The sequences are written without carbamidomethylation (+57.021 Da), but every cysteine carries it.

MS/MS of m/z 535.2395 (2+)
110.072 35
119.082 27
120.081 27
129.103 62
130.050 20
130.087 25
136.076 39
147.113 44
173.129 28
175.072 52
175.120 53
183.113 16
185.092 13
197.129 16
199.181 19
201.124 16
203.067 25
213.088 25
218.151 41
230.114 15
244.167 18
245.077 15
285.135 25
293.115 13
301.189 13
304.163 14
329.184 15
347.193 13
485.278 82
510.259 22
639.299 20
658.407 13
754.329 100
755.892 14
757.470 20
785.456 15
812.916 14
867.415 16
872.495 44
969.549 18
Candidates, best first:
* DELSDYAEK - very low, 35%
* (+42.01)-SYDDAESLK - very low, 25%
More than one sequence is compatible with the scan.
Measured neutral mass: 1068.464 Da
Ion assignments under the best match:
110.072 35 unassigned
119.082 27 unassigned
120.081 27 unassigned
129.103 62 y1-18
130.050 20 unassigned
130.087 25 y1-17
136.076 39 imm. Y
147.113 44 y1
173.129 28 unassigned
175.072 52 unassigned
175.120 53 unassigned
183.113 16 unassigned
185.092 13 unassigned
197.129 16 unassigned
199.181 19 unassigned
201.124 16 unassigned
203.067 25 unassigned
213.088 25 unassigned
218.151 41 unassigned
230.114 15 unassigned
244.167 18 unassigned
245.077 15 b2
285.135 25 unassigned
293.115 13 unassigned
301.189 13 unassigned
304.163 14 unassigned
329.184 15 y3-18
347.193 13 y3
485.278 82 unassigned
510.259 22 y4
639.299 20 unassigned
658.407 13 unassigned
754.329 100 unassigned
755.892 14 unassigned
757.470 20 unassigned
785.456 15 unassigned
812.916 14 unassigned
867.415 16 unassigned
872.495 44 unassigned
969.549 18 unassigned

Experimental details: The specimen is from Homo sapiens. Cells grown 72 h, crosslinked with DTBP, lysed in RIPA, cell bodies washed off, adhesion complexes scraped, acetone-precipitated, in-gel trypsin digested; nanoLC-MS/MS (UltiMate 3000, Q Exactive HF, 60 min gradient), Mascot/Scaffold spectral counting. Recorded for this sample: material: integrin adhesion complexes from keratinocytes; time: 72 h culture; extract: DTBP-crosslinked integrin adhesion complex isolation, in-gel trypsin digestion. The peptides come from proteins digested with trypsin. Instrument for these spectra: Q Exactive HF.